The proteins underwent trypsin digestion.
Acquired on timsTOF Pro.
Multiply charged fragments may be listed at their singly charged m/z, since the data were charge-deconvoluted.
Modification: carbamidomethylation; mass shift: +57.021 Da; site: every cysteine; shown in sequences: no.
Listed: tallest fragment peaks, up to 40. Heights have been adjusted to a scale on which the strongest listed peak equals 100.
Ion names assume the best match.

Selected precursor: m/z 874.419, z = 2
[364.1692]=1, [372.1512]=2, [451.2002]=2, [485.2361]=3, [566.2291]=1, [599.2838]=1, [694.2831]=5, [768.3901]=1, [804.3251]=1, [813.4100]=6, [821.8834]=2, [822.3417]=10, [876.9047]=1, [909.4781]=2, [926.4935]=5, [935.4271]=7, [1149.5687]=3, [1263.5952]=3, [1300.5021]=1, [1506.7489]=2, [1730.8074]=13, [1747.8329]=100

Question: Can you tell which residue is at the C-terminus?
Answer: Lysine, symbol K.

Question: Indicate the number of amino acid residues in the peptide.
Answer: Peptide length = 15 residues.

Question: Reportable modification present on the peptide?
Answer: Yes, this peptide carries hydroxyisobutyrylation on K7.

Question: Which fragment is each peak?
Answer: 1747.8329 precursor | 822.3417 y7 | 935.4271 y8 | 813.4100 b7 | 926.4935 b8 | 694.2831 y6 | 1263.5952 y10 | 485.2361 b5 | 1149.5687 y9 | 372.1512 b4 | 451.2002 y4 | 909.4781 b8-NH3 | 599.2838 b6 | 566.2291 y5 | 364.1692 y3 | 804.3251 y7-H2O

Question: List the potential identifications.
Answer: GGEQINK[hydroxyisobutyryl]IQQDSGCK (probable)

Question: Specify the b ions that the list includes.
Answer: b4, b5, b6, b7 and b8.

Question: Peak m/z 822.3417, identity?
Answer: Assignment for m/z 822.3417: y7, i.e. the last 7 residues (QQDSGCK), charge 1+.

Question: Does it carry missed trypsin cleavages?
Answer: No, none.

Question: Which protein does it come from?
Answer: Far upstream element-binding protein 2 (Khsrp, Q3U0V1), residues 164 to 178 (shared; other genes: 1).